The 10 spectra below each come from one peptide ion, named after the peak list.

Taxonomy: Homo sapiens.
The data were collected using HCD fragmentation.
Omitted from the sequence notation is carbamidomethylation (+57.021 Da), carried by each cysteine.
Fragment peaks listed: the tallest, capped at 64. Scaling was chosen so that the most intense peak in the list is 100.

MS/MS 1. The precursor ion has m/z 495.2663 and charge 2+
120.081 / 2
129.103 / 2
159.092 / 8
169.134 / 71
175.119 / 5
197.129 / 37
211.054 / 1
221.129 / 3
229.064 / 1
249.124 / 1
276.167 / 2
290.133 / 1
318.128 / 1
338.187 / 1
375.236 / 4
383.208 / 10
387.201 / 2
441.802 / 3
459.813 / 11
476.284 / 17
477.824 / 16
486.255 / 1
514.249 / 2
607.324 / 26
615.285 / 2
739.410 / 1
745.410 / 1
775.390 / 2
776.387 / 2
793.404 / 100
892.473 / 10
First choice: PVWMTVTR (0.99)
Modified residues: none
Protein match: DNA repair protein complementing XP-C cells (XPC, Q01831)
Neutral mass: 988.518 Da
Residues the ladder does not order: none
Ion assignments:
* 159.09 = imm. W
* 169.13 = a2
* 175.12 = y1
* 197.13 = b2
* 276.17 = y2
* 290.13 = int WM-CO
* 318.13 = int WM
* 375.24 = y3
* 383.21 = b3
* 476.28 = y4
* 486.26 = a4
* 514.25 = b4
* 607.32 = y5
* 775.39 = y6-H2O
* 793.40 = y6
* 892.47 = y7

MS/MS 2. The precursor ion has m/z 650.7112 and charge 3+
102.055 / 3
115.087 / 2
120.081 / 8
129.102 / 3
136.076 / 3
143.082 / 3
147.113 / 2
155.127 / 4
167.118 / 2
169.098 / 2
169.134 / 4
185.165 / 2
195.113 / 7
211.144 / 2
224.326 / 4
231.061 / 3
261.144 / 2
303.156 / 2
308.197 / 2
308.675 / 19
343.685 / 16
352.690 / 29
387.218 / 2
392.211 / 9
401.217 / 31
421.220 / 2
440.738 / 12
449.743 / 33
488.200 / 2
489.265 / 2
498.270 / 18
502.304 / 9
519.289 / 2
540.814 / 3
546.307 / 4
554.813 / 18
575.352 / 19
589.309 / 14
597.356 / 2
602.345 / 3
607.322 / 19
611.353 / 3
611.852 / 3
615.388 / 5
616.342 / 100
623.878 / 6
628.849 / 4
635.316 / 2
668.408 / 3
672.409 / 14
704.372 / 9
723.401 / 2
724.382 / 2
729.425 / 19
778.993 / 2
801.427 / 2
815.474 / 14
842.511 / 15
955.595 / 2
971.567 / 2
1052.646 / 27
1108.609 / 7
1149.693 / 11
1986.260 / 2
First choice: PSHVSVPPPPLLLPAATTR (0.99)
Modified residues: none
Protein match: Polyhomeotic-like protein 3 (PHC3, Q8NDX5)
Neutral mass: 1949.112 Da
Residues the ladder does not order: P1-V4, S5-V6, A15-R19
Ion assignments:
* 115.09 = int AA-CO
* 143.08 = int AA
* 167.12 = int PP-CO
* 169.10 = int PA
* 195.11 = int PP
* 211.14 = int PL
* 308.20 = int PPL
* 308.68 = y6++
* 343.69 = b7-H2O++
* 352.69 = b7++
* 392.21 = b8-H2O++
* 401.22 = b8++
* 421.22 = b4
* 440.74 = b9-H2O++
* 449.74 = b9++
* 489.27 = b10-H2O++
* 498.27 = b10++
* 502.30 = int PPPPL
* 519.29 = y5
* 554.81 = b11++
* 575.35 = y11++
* 589.31 = b6-H2O
* 602.35 = b12-H2O++
* 607.32 = b6
* 611.35 = b12++
* 611.85 = b12++ isotope
* 615.39 = int PPPPLL
* 616.34 = y6
* 623.88 = y12++
* 672.41 = y13++
* 704.37 = b7
* 729.43 = y7
* 801.43 = b8
* 842.51 = y8
* 955.60 = y9
* 1052.65 = y10
* 1108.61 = b11
* 1149.69 = y11

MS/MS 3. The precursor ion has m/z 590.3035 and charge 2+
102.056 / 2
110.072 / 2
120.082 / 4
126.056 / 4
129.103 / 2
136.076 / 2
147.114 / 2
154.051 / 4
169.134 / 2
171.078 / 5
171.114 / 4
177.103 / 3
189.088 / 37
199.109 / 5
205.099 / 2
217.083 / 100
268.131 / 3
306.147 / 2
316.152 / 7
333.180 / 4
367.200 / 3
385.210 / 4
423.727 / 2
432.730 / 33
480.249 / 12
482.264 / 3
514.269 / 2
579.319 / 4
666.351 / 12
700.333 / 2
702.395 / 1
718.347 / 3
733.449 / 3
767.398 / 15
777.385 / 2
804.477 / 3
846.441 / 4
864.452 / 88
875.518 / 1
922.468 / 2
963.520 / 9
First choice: SEVPTSVFGEK (0.99)
Modified residues: none
Protein match: Nucleolar protein 56 (NOP56, O00567)
Neutral mass: 1178.592 Da
Residues the ladder does not order: S1-E2, G9-E10
Ion assignments:
* 102.06 = imm. E
* 120.08 = imm. F
* 129.10 = y1-H2O
* 147.11 = y1
* 171.11 = int PT-CO
* 177.10 = int FG-CO
* 189.09 = a2
* 199.11 = int PT
* 205.10 = int FG
* 217.08 = b2
* 316.15 = b3
* 333.18 = y3
* 385.21 = int VPTS
* 423.73 = y8-H2O++
* 432.73 = y8++
* 480.25 = y4
* 482.26 = y9++
* 579.32 = y5
* 666.35 = y6
* 767.40 = y7
* 846.44 = y8-H2O
* 864.45 = y8
* 963.52 = y9

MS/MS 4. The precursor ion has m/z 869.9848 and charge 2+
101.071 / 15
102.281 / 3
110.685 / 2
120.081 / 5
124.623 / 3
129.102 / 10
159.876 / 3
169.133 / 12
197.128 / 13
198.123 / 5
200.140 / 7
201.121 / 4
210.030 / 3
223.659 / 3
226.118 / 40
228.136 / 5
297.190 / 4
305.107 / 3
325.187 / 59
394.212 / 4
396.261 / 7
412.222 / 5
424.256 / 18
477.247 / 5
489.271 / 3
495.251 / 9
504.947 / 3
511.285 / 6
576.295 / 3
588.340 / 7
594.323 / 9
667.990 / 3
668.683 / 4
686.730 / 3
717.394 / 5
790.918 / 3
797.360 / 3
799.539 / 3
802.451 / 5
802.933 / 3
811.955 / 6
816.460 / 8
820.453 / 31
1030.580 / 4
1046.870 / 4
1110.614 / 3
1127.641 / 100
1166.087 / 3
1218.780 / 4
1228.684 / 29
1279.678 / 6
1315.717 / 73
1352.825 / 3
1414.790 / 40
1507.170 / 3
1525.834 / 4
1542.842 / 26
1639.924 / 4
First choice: VPQVSTPTLVEVSRNL (0.99)
Modified residues: none
Protein match: Albumin (ALB, P02768)
Neutral mass: 1737.955 Da
Residues the ladder does not order: T8-L9, S13-L16
Ion assignments:
* 101.07 = imm. Q
* 169.13 = a2
* 197.13 = b2
* 198.12 = int PQ-CO
* 226.12 = int PQ
* 228.14 = y2-H2O
* 297.19 = a3
* 325.19 = b3
* 396.26 = a4
* 424.26 = b4
* 489.27 = y4
* 511.29 = b5
* 588.34 = y5
* 594.32 = b6-H2O
* 717.39 = y6
* 816.46 = y7
* 820.45 = y15++
* 1030.58 = y9
* 1110.61 = y10-NH3
* 1127.64 = y10
* 1228.68 = y11
* 1315.72 = y12
* 1414.79 = y13
* 1525.83 = y14-NH3
* 1542.84 = y14

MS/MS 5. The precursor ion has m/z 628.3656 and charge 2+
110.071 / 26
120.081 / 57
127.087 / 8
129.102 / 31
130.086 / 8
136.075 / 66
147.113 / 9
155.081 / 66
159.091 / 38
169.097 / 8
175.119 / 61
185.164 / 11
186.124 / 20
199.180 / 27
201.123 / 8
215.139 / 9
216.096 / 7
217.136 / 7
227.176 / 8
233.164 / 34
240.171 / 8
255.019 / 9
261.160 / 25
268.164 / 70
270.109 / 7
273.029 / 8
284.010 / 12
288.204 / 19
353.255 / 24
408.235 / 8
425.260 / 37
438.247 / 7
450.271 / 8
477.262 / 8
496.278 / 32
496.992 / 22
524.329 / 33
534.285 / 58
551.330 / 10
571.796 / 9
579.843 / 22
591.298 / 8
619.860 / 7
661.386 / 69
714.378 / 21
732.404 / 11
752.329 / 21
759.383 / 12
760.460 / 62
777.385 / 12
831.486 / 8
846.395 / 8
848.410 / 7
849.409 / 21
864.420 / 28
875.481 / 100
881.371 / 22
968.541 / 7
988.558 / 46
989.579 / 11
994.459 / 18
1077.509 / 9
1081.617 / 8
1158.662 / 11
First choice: PGLIDVHVHLR (0.99)
Modified residues: none
Protein match: Multifunctional protein CAD (CAD, P27708)
Neutral mass: 1254.717 Da
Residues the ladder does not order: none
Ion assignments:
* 110.07 = imm. H
* 127.09 = a2
* 155.08 = b2
* 175.12 = y1
* 199.18 = int LI-CO
* 227.18 = int LI
* 240.17 = a3
* 268.16 = b3
* 288.20 = y2
* 408.24 = y3-NH3
* 425.26 = y3
* 438.25 = y7++
* 496.28 = b5
* 524.33 = y4
* 551.33 = y9++
* 579.84 = y10++
* 619.86 = precursor-NH3++
* 661.39 = y5
* 732.40 = b7
* 760.46 = y6
* 831.49 = b8
* 875.48 = y7
* 968.54 = b9
* 988.56 = y8
* 1081.62 = b10
* 1158.66 = y10

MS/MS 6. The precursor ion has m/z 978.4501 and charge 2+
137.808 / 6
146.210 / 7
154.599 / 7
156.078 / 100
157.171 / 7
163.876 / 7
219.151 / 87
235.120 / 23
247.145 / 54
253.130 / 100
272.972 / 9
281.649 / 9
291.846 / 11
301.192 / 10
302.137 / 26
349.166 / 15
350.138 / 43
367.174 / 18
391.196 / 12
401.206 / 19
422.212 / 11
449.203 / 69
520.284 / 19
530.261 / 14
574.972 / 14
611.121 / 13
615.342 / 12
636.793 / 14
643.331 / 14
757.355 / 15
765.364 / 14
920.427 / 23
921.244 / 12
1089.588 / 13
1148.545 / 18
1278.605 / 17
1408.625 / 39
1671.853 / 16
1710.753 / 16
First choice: VFSDVMEDLYNYINPH (0.99)
Modified residues: none
Protein match: Ribonucleoside-diphosphate reductase large subunit (RRM1, P23921)
Neutral mass: 1954.886 Da
Residues the ladder does not order: V1-F2, S3-D4, M6-E7, D8-L9, Y12-I13
Ion assignments:
* 156.08 = y1
* 219.15 = a2
* 235.12 = y2-H2O
* 247.15 = b2
* 253.13 = y2
* 302.14 = int SDV
* 350.14 = int FSD
* 367.17 = y3
* 391.20 = int LYN
* 449.20 = b4
* 530.26 = b5-H2O
* 643.33 = y5
* 757.36 = y6
* 920.43 = y7
* 1148.55 = y9
* 1408.63 = y11

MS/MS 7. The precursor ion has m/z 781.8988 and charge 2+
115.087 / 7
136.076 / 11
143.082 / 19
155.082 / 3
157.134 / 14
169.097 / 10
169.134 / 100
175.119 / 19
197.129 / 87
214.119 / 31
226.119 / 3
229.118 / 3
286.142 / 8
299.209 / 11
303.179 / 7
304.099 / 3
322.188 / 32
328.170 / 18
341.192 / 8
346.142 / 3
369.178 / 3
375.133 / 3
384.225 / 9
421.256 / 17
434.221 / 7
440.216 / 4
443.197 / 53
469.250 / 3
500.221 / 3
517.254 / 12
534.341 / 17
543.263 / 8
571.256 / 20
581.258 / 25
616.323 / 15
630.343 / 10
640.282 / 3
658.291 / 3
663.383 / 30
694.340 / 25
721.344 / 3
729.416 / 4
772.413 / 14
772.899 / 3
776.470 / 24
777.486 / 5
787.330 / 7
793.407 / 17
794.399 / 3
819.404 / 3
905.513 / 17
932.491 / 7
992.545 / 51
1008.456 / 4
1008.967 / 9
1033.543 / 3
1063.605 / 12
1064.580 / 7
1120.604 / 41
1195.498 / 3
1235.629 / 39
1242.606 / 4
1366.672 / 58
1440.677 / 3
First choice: PVMDGASEIELVFR (0.99)
Modified residues: none
Protein match: E3 ubiquitin-protein ligase RING2 (RNF2, Q99496)
Neutral mass: 1561.783 Da
Residues the ladder does not order: P1-V2
Ion assignments:
* 169.13 = a2
* 175.12 = y1
* 197.13 = b2
* 304.10 = int MDG
* 322.19 = y2
* 328.17 = b3
* 346.14 = int VMD
* 375.13 = int MDGA
* 421.26 = y3
* 443.20 = b4
* 500.22 = b5
* 534.34 = y4
* 543.26 = a6
* 571.26 = b6
* 640.28 = b7-H2O
* 658.29 = b7
* 663.38 = y5
* 772.90 = precursor-H2O++
* 776.47 = y6
* 787.33 = b8
* 905.51 = y7
* 992.55 = y8
* 1120.60 = y10
* 1235.63 = y11
* 1366.67 = y12

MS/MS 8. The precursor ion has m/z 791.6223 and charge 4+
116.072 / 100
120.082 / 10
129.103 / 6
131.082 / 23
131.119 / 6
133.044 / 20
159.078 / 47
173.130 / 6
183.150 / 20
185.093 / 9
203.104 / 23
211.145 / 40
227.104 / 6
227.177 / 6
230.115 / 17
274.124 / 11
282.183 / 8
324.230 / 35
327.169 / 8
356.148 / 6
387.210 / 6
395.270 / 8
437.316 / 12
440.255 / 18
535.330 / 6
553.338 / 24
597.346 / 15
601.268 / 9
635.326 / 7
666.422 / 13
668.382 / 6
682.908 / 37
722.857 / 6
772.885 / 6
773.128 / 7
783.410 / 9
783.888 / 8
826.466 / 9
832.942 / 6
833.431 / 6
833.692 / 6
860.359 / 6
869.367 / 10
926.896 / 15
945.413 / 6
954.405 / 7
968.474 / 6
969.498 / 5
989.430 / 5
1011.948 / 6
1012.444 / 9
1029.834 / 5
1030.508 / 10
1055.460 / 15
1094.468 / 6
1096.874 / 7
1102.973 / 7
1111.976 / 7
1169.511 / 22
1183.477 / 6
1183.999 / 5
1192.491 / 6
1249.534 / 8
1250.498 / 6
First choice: SAAPLIICPMSGIDGFSGHVGNHGHSMETSP (0.90)
Modified residues: only the fixed ones
Protein match: Zinc finger protein RFP (TRIM27, P14373)
Neutral mass: 3162.460 Da
Residues the ladder does not order: S1-A2, P9-M10, G12-I13, D14-T29
Ion assignments:
* 116.07 = y1
* 120.08 = imm. F
* 131.08 = a2
* 133.04 = imm. C(cam)
* 159.08 = b2
* 183.15 = int PL-CO
* 185.09 = y2-H2O
* 203.10 = y2
* 211.15 = int PL
* 227.18 = int LI
* 230.12 = b3
* 274.12 = int IC
* 282.18 = int APL
* 324.23 = int PLI
* 327.17 = b4
* 387.21 = int IIC
* 395.27 = int APLI
* 437.32 = int PLII
* 440.26 = b5
* 535.33 = b6-H2O
* 553.34 = b6
* 597.35 = int PLIIC
* 601.27 = int PMSGID
* 666.42 = b7
* 926.90 = y18++
* 1011.95 = y20++
* 1012.44 = y20++ isotope
* 1055.46 = y21++
* 1111.98 = y22-H2O++
* 1169.51 = y23++
* 1249.53 = y24++

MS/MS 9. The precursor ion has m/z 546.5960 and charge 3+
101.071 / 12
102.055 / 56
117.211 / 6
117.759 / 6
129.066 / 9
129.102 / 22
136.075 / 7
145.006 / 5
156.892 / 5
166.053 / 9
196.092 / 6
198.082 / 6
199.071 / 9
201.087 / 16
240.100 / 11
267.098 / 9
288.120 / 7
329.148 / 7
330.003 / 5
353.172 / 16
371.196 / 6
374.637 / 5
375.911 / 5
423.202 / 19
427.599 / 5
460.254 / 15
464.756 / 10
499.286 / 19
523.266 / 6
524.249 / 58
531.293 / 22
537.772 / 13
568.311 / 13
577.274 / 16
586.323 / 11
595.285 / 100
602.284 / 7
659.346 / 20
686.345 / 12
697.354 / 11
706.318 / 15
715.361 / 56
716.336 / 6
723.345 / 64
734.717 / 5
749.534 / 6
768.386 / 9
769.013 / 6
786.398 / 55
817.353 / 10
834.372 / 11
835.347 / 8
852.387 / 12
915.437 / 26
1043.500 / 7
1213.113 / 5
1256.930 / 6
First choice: KQELSEAEQATRTM[Oxidation] (0.99)
Modified residues: oxidation on M14
Protein match: Complement C3 (C3, P01024)
Neutral mass: 1636.766 Da
Residues the ladder does not order: K1-L4
Ion assignments:
* 101.07 = imm. Q
* 102.06 = imm. E
* 166.05 = y1
* 201.09 = int EA
* 267.10 = y2
* 288.12 = int SEA
* 329.15 = int AEQ
* 353.17 = y6-H2O++
* 423.20 = y3
* 460.25 = y4-CH4SO
* 499.29 = b4
* 524.25 = y4
* 568.31 = b5-H2O
* 577.27 = y5-H2O
* 586.32 = b5
* 595.29 = y5
* 659.35 = y6-CH4SO
* 686.35 = b12++
* 697.35 = b6-H2O
* 706.32 = y6-NH3
* 715.36 = b6
* 723.35 = y6
* 768.39 = b7-H2O
* 786.40 = b7
* 834.37 = y7-H2O
* 852.39 = y7
* 915.44 = b8
* 1043.50 = b9

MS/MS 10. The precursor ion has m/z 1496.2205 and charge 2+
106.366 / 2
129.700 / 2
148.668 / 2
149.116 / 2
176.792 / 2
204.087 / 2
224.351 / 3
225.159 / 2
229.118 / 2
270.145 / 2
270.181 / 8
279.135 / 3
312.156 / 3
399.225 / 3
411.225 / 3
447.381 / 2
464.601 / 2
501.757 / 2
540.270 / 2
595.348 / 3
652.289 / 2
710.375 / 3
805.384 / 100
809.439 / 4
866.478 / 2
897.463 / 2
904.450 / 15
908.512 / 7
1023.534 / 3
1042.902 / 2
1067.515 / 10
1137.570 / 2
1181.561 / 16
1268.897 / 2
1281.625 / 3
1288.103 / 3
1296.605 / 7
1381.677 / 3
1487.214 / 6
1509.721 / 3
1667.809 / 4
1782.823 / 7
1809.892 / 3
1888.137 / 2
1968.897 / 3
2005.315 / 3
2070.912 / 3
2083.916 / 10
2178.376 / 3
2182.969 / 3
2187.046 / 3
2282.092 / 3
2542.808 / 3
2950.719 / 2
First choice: GLVEPVDVVDN[Deamidated]ADGTQTVNYVPSREGPY (0.95)
Modified residues: deamidation on N11
Protein match: Filamin-A (FLNA, P21333)
Neutral mass: 2990.426 Da
Residues the ladder does not order: G1-V3, P5-V6, N11-A12, G14-T15, T17-V18, P22-G26, P27-Y28
Ion assignments:
* 229.12 = int VE
* 270.18 = b3
* 279.14 = y2
* 312.16 = int PVD
* 399.23 = b4
* 411.23 = int PVDV
* 595.35 = b6
* 710.38 = b7
* 805.38 = y7
* 809.44 = b8
* 904.45 = y8
* 908.51 = b9
* 1023.53 = b10
* 1067.52 = y9
* 1181.56 = y10
* 1288.10 = y24-H2O++
* 1381.68 = y12
* 1487.21 = precursor-H2O++
* 1509.72 = y13
* 1667.81 = y15
* 1782.82 = y16
* 1968.90 = y18
* 2083.92 = y19
* 2182.97 = y20
* 2187.05 = b21